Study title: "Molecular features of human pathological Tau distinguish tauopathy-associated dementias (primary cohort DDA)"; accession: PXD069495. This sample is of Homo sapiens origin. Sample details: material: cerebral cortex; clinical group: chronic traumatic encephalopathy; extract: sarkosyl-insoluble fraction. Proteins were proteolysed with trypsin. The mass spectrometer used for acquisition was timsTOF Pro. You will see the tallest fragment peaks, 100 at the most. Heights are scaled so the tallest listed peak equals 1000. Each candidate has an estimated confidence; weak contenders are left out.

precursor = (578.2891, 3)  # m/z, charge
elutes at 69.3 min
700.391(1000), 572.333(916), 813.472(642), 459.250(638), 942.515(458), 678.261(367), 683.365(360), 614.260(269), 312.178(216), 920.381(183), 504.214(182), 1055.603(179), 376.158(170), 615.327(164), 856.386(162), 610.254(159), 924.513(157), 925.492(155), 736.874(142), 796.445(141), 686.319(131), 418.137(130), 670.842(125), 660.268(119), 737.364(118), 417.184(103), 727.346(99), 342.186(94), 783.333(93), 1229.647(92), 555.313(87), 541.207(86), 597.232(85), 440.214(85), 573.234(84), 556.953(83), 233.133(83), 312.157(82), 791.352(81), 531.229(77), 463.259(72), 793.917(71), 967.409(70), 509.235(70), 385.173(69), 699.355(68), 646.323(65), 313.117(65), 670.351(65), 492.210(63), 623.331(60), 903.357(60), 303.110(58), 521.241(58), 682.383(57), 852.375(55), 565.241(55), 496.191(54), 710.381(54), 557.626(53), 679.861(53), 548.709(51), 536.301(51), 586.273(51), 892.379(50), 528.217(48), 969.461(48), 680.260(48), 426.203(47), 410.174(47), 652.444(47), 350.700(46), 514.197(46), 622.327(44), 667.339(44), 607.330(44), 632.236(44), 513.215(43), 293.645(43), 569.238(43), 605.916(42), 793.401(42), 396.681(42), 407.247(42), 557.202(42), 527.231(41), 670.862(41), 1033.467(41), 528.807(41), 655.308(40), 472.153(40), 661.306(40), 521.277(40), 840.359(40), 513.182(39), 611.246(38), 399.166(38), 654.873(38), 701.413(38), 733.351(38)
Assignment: M(ox)LDQC(pam)LELQLFHR (99%)
Mods: oxidation on M1 and propionamide on C5
Molecular formula: C75H121N21O22S2
Monoisotopic mass: 1731.8436 Da
Precursor mass error: +1.1 ppm
Cleavages seen: 11 of 12
Interpreted peaks: y5 700.39; y4 572.33; y6 813.47; y3 459.25; y7 942.52; b5 678.26; y5-NH3 683.37; b5-CH4SO 614.26; y2 312.18; b7 920.38; b4 504.21; y8 1055.60; b3 376.16; y9++ 615.33; b7-CH4SO 856.39; y7-H2O 924.51; y7-NH3 925.49; y11++ 736.87; y6-NH3 796.45; int(DQC(pam)) 418.14; y10-NH3++ 670.84; int(C(pam)LE) 417.18; b6-CH4SO 727.35; y5-NH3++ 342.19; y9 1229.65; y4-NH3 555.31; b4-CH4SO 440.21; a2 233.13; b3-CH4SO 312.16; b6 791.35; y10-H2O++ 670.35; b7-NH3 903.36; y5++ 350.70; y12++ 793.40; y6++ 407.25; b8 1033.47